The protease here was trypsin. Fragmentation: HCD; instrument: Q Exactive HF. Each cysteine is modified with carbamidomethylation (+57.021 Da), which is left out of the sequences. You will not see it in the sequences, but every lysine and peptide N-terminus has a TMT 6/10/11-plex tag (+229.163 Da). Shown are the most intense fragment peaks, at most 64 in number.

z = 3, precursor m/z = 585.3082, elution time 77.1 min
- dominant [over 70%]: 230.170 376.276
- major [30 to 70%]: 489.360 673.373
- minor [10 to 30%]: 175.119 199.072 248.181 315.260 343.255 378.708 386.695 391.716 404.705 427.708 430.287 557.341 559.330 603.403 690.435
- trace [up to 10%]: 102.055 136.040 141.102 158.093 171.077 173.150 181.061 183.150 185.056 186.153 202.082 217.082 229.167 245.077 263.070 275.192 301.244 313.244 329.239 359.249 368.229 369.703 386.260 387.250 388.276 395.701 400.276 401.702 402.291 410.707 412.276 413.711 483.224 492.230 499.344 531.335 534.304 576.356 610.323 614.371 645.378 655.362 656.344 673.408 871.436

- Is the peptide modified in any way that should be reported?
  Yes. Modification entry: oxidation on M5.

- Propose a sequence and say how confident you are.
  - LSENM[Oxidation]DESNLK (99%)

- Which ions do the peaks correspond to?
  376.276 [y1]; 230.170 [tag ion]; 673.373 [b4]; 489.360 [y2]; 343.255 [b1]; 559.330 [b3]; 430.287 [b2]; 690.435 [y4]; 603.403 [y3]; 315.260 [a1]; 199.072 [int SE-H2O]; 245.077 [int DE]; 102.055 [E immonium]; 673.408 [y4-NH3]; 531.335 [a3]; 412.276 [b2-H2O]; 645.378 [a4]; 655.362 [b4-H2O]; 263.070 [int M[Oxidation]D]; 871.436 [b6-CH4SO]; 202.082 [int SN]; 217.082 [int SE]; 656.344 [b4-NH3]; 402.291 [a2]; 359.249 [y1-NH3]

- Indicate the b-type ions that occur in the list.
  b1, b2, b3 and b4.

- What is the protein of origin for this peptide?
  Light harvesting protein (Lhcf7, R1DY94), residues 52 to 62.

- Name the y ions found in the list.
  y1, y2, y3 and y4.

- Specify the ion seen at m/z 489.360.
  The m/z 489.360 peak is y2, meaning the last 2 residues (LK), charge 1+.